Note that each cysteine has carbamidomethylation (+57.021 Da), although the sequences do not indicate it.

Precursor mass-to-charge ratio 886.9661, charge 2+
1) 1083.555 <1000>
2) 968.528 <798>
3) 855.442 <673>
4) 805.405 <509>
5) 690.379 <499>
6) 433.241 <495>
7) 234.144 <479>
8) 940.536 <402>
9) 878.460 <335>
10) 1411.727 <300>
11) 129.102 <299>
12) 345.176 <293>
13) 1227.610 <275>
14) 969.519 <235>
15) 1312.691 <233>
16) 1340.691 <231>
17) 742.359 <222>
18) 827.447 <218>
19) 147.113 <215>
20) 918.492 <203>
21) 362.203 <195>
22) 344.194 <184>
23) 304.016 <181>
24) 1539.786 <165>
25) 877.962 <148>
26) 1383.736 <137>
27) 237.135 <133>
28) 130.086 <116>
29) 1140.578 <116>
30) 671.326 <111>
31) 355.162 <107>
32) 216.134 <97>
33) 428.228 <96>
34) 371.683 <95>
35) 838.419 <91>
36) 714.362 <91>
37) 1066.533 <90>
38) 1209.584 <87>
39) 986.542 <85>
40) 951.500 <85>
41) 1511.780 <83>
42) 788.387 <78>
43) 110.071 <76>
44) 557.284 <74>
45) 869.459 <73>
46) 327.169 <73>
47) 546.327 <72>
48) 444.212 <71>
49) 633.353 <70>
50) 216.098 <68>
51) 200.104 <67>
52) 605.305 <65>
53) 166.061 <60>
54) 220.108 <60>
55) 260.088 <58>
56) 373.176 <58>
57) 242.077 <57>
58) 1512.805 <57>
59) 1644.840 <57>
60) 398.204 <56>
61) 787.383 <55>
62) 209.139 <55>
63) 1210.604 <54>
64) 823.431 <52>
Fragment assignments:
y1-H2O	129.10
y1-NH3	130.09
y1	147.11
internal AQ	200.10
internal TN	216.10
y2-H2O	216.13
y2	234.14
internal N[Deamidated]GS-H2O	242.08
internal N[Deamidated]GS	260.09
y3-H2O	344.19
y3-NH3	345.18
y3	362.20
b8++	428.23
y4	433.24
y5	546.33
b5	557.28
b12-H2O++	605.31
y6	633.35
b6	671.33
y7	690.38
a7	714.36
b7	742.36
y8-NH3	788.39
y8	805.41
a8	827.45
b8-NH3	838.42
b8	855.44
precursor-H2O++	877.96
precursor-NH3++	878.46
y9	918.49
a9	940.54
b9-NH3	951.50
b9	968.53
b10-NH3	1066.53
b10	1083.56
b11	1140.58
b12	1227.61
a13	1312.69
b13	1340.69
y14-H2O	1383.74
b14	1411.73
b15	1539.79
Best hit: RTNNANAIIN[Deamidated]GSIAQSK
Reliability: 0.99
Formula: C72H125N25O27 | Share of listed intensity explained: 84% | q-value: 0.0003 | Taxon: Helicobacter cinaedi

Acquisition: Sample: Helicobacter cinaedi CCUG 18818 = ATCC BAA-847. Bacterial cells lysed in SDS/urea, reduced with DTT, alkylated with iodoacetamide, trypsin digested, StageTip desalted; nanoLC on 50 cm C18 column, Q Exactive HF-X DDA top-15 HCD; Mascot and X! Tandem search. Proteolysis was carried out with trypsin.